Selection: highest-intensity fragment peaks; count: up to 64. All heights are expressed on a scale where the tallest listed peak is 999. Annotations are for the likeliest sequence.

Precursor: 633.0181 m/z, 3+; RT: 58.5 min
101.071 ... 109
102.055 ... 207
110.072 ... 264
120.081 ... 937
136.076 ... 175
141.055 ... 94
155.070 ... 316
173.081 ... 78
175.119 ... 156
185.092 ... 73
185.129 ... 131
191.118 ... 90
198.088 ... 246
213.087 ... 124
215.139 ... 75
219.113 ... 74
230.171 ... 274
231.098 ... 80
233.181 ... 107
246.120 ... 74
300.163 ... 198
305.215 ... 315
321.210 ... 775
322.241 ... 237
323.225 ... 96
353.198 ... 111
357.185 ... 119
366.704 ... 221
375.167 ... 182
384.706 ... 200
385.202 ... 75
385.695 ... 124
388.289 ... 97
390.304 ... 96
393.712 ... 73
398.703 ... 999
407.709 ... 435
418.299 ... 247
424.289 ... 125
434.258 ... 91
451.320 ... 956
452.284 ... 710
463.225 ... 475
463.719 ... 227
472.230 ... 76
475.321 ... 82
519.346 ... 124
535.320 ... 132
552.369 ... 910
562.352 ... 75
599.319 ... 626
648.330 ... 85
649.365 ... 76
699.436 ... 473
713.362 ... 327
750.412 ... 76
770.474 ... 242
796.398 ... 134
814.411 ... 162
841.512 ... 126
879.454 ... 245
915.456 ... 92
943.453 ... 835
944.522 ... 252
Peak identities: 451.320 = y1 +K[+304.2071]; 552.369 = y2 +T; 699.436 = y3 +F; 770.474 = y4 +A; 841.512 = y5 +A; 452.284 = b1 +[+304.2071]-F; 599.319 = b2 +M[+15.9949]; 713.362 = b3 +N; 814.411 = b4 +T; 943.453 = b5 +E; 535.320 = b2-64; 649.365 = b3-64; 750.412 = b4-64; 796.398 = b4-18; 879.454 = b5-64; 424.289 = a1; 915.456 = a5; 185.129 = int LA; 191.118 = int AF-28; 213.087 = int TE-18; 219.113 = int AF; 231.098 = int TE; 102.055 = imm E; 120.081 = imm F; 305.215 = intact tag
Call: [+304.2071]-FM[+15.9949]NTELAAFTK[+304.2071] (confidence 0.99)
PTMs: a TMTpro tag on the N-terminus, oxidation on M2 and a TMTpro tag on K11; Elemental formula: C74[13C]14H139N15[15N]4O24S; Calculated mass: 1896.0312 Da; Share of listed intensity explained: 51%; Cleavages seen: 10 of 10; From protein: Protein S100-A11 (S100A11, P31949); Cleavage: one end was not made by the enzyme; Order not shown by the fragments: none

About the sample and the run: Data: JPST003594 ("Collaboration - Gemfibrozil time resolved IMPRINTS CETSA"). Organism of origin: Homo sapiens. Peptides were generated by digestion with trypsin. Spectra were acquired by HCD fragmentation; the instrument was Q Exactive.